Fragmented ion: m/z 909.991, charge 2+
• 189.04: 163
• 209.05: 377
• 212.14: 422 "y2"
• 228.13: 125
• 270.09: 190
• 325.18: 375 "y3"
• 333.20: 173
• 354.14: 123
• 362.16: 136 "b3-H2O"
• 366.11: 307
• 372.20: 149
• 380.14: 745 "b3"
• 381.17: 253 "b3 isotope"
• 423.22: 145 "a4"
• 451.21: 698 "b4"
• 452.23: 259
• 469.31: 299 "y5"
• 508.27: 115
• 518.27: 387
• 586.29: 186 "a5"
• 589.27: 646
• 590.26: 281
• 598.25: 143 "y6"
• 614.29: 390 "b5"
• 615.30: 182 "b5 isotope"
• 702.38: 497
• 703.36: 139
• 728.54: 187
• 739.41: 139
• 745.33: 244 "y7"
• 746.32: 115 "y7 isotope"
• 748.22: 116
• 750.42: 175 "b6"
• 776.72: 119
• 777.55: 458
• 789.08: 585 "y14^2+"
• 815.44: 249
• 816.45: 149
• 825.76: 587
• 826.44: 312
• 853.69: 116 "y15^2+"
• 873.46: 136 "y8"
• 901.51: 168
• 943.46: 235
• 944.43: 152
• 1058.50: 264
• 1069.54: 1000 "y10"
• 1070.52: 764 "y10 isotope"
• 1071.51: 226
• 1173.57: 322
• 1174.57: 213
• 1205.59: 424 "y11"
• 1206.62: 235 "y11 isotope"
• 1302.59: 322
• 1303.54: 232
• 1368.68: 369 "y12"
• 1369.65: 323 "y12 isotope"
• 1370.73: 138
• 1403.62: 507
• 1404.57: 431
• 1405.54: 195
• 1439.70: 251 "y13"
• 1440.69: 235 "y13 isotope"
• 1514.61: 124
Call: LEHAYK[Label:13C(6)15N(2)]PVQFEGSLGK[Label:13C(6)15N(2)]
Reliability: almost certain, 99%
Mods: a heavy SILAC label on K6 and a heavy SILAC label on K16; Bonds covered: 12 of 15; Protein: Protein PAT1 homolog 1 (PATL1, Q86TB9); Species: Homo sapiens; Neutral mass: 1817.967 Da

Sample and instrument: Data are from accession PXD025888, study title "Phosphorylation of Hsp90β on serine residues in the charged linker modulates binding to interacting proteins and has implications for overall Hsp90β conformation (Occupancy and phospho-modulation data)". Taxonomy: Homo sapiens. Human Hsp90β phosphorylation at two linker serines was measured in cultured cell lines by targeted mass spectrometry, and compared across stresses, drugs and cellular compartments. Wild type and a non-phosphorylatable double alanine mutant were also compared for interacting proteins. Which instrument? Orbitrap Fusion. The fragment scans are low resolution (about ±0.5 m/z).